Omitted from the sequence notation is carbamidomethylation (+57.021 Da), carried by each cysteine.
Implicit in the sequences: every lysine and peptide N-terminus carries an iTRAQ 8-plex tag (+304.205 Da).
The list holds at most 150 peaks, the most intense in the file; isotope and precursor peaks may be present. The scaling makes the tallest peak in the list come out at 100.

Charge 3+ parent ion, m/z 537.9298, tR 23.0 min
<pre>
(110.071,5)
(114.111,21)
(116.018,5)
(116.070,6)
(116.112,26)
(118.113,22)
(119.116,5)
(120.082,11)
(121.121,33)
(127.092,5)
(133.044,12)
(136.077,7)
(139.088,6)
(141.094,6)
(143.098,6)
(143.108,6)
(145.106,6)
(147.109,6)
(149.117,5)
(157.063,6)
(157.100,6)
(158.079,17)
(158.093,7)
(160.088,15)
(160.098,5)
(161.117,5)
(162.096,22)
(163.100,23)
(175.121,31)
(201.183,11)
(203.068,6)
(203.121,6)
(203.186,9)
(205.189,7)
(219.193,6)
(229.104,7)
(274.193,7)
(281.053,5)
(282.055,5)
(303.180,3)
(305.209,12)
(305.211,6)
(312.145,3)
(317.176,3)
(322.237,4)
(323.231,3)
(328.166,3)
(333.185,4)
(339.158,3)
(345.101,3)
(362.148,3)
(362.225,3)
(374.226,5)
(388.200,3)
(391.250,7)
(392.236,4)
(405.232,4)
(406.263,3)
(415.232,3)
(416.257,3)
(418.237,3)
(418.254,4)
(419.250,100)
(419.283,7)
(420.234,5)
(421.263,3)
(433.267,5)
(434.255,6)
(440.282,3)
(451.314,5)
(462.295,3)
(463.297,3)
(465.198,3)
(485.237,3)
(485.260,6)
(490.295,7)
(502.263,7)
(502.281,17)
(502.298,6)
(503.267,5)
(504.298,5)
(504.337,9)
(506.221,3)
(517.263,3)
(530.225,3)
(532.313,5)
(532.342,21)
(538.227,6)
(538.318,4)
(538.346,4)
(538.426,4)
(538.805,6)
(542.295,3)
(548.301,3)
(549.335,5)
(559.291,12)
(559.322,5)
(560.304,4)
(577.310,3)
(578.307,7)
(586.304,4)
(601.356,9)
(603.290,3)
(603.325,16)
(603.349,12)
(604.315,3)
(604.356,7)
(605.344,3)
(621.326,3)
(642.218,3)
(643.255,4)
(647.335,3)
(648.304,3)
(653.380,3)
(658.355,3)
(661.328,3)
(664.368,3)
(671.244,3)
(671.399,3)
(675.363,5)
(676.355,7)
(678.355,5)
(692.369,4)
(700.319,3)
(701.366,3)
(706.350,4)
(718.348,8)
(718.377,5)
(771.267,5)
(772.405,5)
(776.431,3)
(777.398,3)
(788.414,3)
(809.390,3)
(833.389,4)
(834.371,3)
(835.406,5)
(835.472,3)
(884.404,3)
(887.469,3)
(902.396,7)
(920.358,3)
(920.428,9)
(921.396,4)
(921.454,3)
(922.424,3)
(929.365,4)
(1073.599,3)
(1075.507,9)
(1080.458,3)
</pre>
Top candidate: NLCSDDTPMVR - firm, 99%
PTMs: only the fixed ones
Formula: C58[13C]7H110N19[15N]O23S2
Calculated mass: 1610.7699 Da
Matched intensity: 38%
Bonds covered: 10 of 10
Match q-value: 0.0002
Species: Felis catus
Measured neutral mass: 1610.768 Da
Residues the ladder does not order: none
Peak assignments: 419.250 is b1 | 121.121 is reporter | 175.121 is y1 | 116.112 is reporter | 118.113 is reporter | 532.342 is b2 | 114.111 is reporter | 502.281 is y4 | 603.325 is y5 | 133.044 is immonium C(cam) | 504.337 is a2 | 920.428 is y8 | 718.348 is y6 | 274.193 is y2 | 158.093 is y1-NH3 | 902.396 is y8-H2O | 485.260 is y4-NH3 | 203.121 is y3(2+) | 119.116 is reporter | 692.369 is b3 | 586.304 is y5-NH3 | 833.389 is y7 | 405.232 is y3 | 1080.458 is y9 | 388.200 is y3-NH3 | 664.368 is a3

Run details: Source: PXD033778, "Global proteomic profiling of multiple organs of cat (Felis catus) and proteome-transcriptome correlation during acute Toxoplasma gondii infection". Species: Felis catus. The sample: time: 7 days post-infection. Digestion protease: trypsin. MS/MS acquired on TripleTOF 5600.